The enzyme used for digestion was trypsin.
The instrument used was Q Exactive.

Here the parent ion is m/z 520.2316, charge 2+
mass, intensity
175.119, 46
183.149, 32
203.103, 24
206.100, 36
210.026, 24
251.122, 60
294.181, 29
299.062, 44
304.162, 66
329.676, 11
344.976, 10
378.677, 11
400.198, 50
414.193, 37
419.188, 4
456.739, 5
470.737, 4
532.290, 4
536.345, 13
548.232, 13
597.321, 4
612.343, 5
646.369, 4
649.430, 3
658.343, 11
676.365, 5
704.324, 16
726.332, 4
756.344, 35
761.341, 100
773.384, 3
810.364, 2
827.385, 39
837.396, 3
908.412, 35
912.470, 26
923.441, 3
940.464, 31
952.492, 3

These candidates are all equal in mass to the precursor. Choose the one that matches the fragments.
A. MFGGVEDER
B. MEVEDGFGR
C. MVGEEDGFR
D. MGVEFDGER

A, which is MFGGVEDER. Counting the matched b and y ions gives 7 for A, 2 for B, 2 for C and 3 for D.

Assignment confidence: 99%
Annotated peaks: 175.12: y1, 251.12: a2, 304.16: y2, 419.19: y3, 548.23: y4, 704.32: y6, 761.34: y7, 908.41: y8